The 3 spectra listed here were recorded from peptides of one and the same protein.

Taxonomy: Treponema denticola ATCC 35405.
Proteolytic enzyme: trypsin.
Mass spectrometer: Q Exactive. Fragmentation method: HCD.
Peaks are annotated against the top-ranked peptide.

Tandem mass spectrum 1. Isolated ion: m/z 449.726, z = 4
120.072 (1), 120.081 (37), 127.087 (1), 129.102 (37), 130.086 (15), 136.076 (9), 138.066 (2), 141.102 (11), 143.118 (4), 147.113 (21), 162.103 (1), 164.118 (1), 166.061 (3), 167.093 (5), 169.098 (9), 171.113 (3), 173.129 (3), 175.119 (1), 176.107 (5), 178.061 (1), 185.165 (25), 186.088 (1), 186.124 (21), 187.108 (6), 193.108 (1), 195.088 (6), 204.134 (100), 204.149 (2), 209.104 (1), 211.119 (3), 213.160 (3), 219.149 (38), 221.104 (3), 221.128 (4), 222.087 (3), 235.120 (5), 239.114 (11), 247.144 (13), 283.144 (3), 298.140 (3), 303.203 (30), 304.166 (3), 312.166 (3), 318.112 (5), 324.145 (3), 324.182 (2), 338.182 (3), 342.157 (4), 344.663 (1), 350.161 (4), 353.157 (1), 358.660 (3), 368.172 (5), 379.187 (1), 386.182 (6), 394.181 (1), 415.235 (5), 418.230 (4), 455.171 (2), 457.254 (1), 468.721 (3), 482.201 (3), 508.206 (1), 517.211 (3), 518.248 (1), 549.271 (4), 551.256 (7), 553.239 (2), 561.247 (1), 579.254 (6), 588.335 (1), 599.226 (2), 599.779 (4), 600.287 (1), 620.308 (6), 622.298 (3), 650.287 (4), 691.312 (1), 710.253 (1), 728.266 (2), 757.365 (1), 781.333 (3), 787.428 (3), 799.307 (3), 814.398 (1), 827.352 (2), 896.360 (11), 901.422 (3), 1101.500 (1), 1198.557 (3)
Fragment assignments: y1 +K (147.113); y2 +G (204.134); y3 +V (303.203); y4 +D (418.230); y5 +M (549.271); y6 +A (620.308); y7 +H (757.365); y7(2+) (379.187); y9 +SG (901.422); y11 +AE (1101.500); y11(2+) (551.256); y12 +P (1198.557); y12(2+) (599.779); b2 +IV (213.160); y1-18 (129.102); y1-17 (130.086); y2-18 (186.124); y2-17 (187.108); a2 (185.165); internal PA-28 (141.102); internal GH-28 (167.093); internal PA (169.098); internal GH (195.088); internal HA (209.104); internal TH-28 (211.119); internal VF-28 (219.149); internal TH-18 (221.104); internal HP (235.120); internal TH (239.114); internal VF (247.144); internal PAE (298.140); internal AMD (318.112); internal SGHA (353.157); internal FTH-18 (368.172); internal FTH (386.182); internal HAMD (455.171); internal PAESGH (579.254); imm(F) (120.081)
Possible peptides:
1. IVFTHPAESGHAMDVGK (99%)

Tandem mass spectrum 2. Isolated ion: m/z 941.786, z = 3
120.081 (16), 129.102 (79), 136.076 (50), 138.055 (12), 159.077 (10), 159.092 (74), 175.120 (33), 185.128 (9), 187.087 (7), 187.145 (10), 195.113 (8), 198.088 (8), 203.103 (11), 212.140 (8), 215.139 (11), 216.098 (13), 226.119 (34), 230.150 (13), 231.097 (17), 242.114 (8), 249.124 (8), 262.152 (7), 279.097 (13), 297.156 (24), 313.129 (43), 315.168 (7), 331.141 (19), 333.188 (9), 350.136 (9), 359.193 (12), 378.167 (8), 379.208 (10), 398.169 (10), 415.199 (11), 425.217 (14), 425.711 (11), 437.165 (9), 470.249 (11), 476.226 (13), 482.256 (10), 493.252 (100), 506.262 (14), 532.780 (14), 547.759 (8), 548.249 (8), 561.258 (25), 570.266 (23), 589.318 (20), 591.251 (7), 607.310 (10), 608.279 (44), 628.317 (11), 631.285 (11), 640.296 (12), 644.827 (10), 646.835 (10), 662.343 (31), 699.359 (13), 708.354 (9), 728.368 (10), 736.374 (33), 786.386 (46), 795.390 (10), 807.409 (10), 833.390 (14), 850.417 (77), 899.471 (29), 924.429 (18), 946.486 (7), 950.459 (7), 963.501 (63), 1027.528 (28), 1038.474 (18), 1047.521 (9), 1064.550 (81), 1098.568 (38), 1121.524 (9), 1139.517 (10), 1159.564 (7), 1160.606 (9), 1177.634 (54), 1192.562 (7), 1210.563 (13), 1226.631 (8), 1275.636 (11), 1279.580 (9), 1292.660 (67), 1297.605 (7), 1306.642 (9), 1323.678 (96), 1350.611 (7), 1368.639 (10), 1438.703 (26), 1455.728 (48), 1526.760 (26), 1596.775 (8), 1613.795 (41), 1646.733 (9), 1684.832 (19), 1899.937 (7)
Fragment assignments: y1 +R (175.120); y3 +GF (379.208); y4 +N (493.252); y5 +D (608.279); y6 +K (736.374); y7 +N (850.417); y7(2+) (425.711); y8 +L (963.501); y8(2+) (482.256); y9 +T (1064.550); y9(2+) (532.780); y10 +L (1177.634); y10(2+) (589.318); y11 +D (1292.660); y11(2+) (646.835); y12 +Y (1455.728); y12(2+) (728.368); y13 +A (1526.760); y14 +S (1613.795); y14(2+) (807.409); y15 +A (1684.832); y17 +NT (1899.937); y17(2+) (950.459); y21(2+) (1159.564); b2 +KT (230.150); b3 +E (359.193); b4 +F (506.262); b5 +T (607.310); b6 +T (708.354); b7 +S (795.390); b8 +E (924.429); b9 +N (1038.474); b10 +T (1139.517); b10(2+) (570.266); b11 +A (1210.563); b12 +S (1297.605); b13 +A (1368.639); b15 +YD (1646.733); y4-17 (476.226); y5-17 (591.251); y7-17 (833.390); y8-17 (946.486); y9-17 (1047.521); y10-17 (1160.606); y11-17 (1275.636); y12-17 (1438.703); y14-17 (1596.775); b2-18 (212.140); b10-18 (1121.524); b10-18(2+) (561.258); b11-18 (1192.562); b12-18 (1279.580); b12-18(2+) (640.296); b13-18 (1350.611); internal AS (159.077); internal LT-28 (187.145); internal NT-18 (198.088); internal TT (203.103); internal LT (215.139); internal NT (216.098); internal TE (231.097); internal FT (249.124); internal YD (279.097); internal AYD (350.136); internal TEF (378.167); internal SAYD (437.165); imm(F) (120.081); imm(Y) (136.076)
Possible peptides:
1. KTEFTTSENTASAYDLTLNKDNGFR (99%)

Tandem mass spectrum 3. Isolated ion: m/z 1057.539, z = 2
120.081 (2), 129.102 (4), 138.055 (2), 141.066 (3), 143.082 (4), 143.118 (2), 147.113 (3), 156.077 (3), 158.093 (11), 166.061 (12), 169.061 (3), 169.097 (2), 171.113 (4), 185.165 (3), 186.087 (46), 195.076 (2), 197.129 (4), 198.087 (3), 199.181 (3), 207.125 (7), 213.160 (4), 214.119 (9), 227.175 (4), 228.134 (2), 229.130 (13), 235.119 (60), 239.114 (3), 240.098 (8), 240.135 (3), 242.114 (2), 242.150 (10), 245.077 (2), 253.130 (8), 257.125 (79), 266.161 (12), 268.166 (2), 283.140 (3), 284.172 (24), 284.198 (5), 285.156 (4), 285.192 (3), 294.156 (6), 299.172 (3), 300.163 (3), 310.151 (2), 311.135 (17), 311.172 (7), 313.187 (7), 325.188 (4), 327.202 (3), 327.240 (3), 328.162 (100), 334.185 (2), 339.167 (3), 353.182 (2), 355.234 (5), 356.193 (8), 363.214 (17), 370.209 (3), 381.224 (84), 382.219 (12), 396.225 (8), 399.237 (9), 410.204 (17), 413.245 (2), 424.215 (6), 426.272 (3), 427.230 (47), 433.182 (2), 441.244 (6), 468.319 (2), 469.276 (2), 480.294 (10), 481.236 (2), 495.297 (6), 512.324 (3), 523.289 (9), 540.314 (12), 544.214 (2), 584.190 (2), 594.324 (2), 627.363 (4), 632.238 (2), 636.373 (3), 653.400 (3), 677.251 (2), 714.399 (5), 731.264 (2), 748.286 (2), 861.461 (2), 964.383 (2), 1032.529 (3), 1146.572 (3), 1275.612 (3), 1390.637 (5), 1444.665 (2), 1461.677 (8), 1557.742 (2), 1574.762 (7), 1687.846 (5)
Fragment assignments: y1 +K (147.113); y2 +H (284.172); y3 +P (381.224); y4 +V (480.294); y5 +F (627.363); y6 +S (714.399); y7 +F (861.461); y9 +GN (1032.529); y10 +N (1146.572); y11 +E (1275.612); y12 +D (1390.637); y13 +A (1461.677); y14 +L (1574.762); y15 +I (1687.846); b2 +NA (186.087); b3 +A (257.125); b4 +A (328.162); b5 +V (427.230); b6 +I (540.314); b7 +L (653.400); y1-18 (129.102); y2-18 (266.161); y3-18 (363.214); y14-17 (1557.742); b2-17 (169.061); b3-18 (239.114); b3-17 (240.098); b4-18 (310.151); b4-17 (311.135); b5-17 (410.204); b6-17 (523.289); b7-17 (636.373); a2 (158.093); a3 (229.130); a5 (399.237); internal AA (143.082); internal AV-28 (143.118); internal AV (171.113); internal VI-28 (185.165); internal VP (197.129); internal IL-28 (199.181); internal PH-28 (207.125); internal VI (213.160); internal AAA (214.119); internal IL (227.175); internal PH (235.119); internal AAV (242.150); internal DE (245.077); internal AVI (284.198); internal AAAV (313.187); internal VPH (334.185); internal AAVI (355.234); internal NGNF (433.182); imm(F) (120.081)
Possible peptides:
1. NAAAVILADENGNFSFVPHK (99%)

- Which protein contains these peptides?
  DUF4198 domain-containing protein (TDE_2058, Q73L08).

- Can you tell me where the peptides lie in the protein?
  IVFTHPAESGHAMDVGK (41-57), KTEFTTSENTASAYDLTLNKDNGFR (86-110), NAAAVILADENGNFSFVPHK (217-236).

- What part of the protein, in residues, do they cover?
  They cover 23% of the protein, 62 of its 272 residues.